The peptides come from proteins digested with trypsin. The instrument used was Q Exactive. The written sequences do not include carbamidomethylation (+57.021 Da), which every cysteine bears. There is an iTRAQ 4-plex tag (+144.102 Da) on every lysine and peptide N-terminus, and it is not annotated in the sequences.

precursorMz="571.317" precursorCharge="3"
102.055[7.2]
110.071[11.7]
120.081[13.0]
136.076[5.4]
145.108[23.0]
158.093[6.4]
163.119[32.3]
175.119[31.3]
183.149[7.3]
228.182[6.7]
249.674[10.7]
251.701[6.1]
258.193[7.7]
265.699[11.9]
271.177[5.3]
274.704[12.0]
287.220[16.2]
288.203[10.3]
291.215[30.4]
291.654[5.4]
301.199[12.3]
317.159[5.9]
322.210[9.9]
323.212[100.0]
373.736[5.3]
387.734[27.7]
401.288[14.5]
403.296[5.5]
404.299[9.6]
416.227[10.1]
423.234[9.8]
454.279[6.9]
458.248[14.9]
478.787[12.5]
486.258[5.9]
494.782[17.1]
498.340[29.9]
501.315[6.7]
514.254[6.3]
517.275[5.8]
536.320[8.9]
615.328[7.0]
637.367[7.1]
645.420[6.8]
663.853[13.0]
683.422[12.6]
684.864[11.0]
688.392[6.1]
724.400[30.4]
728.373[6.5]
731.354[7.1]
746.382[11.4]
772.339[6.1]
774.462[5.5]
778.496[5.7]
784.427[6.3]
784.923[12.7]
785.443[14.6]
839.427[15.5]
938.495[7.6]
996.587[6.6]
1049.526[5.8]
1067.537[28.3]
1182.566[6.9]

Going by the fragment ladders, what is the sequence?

At charge 3+, a precursor m/z of 571.317 gives a neutral mass of 1710.929 Da.

The y ladder begins at 19.018 (water plus a proton) and is read from the C-terminus:
y1 175.119: +156.101 = R
y3 423.234: +248.115 = a gap that fits F + T (order open)
y4 536.320: +113.086 = L/I
y5 637.367: +101.047 = T
y6 724.400: +87.033 = S
y7 839.427: +115.027 = D
y8 938.495: +99.068 = V
y9 1067.537: +129.042 = E
y10 1182.566: +115.029 = perhaps D
Gap from the last y ion to MH+: 529.37 = a gap that fits K(+144.10) + L/I, after taking off the terminal +144.10 (order open)

b fragments, read from the N-terminus, starting with one proton (1.007):
b1 258.193: +257.186 = L/I with the terminal +144.10
b3 645.420: +387.227 = a gap that fits D + K(+144.10) (order open)
b4 774.462: +129.042 = E

Given the precursor mass, the b ion at 258.193 and the y ion at 1182.566 break bonds that are 272.18 apart: K(+144.10)

Reading, N- to C-terminus: LK<115.029>EVDSTL<248.115>R (unresolved stretches are given as masses). L = Leu or Ile.

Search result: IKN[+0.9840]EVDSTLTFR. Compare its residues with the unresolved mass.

Gap 115.029 -> N[+0.9840] (115.027)
Gap 248.115 -> TF (248.116)
Calculated mass 1710.940 Da; observed 1710.929 Da.

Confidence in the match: 99%
Interpreted peaks:
b(3)^2: 323.212
y(1): 175.119
y(6): 724.400
y(9): 1067.537
b(4)^2: 387.734
whole tag: 145.108
b(6)^2: 494.782
y(7): 839.427
imm. F: 120.081
b(2)^2: 265.699
y(3): 423.234
y(4): 536.320
b(1): 258.193
y(8): 938.495
imm. E: 102.055
y(5): 637.367
y(10): 1182.566
b(3): 645.420
y(1)-NH3: 158.093
internal KN[+0.9840]E: 517.275
y(9)-H2O: 1049.526
b(4): 774.462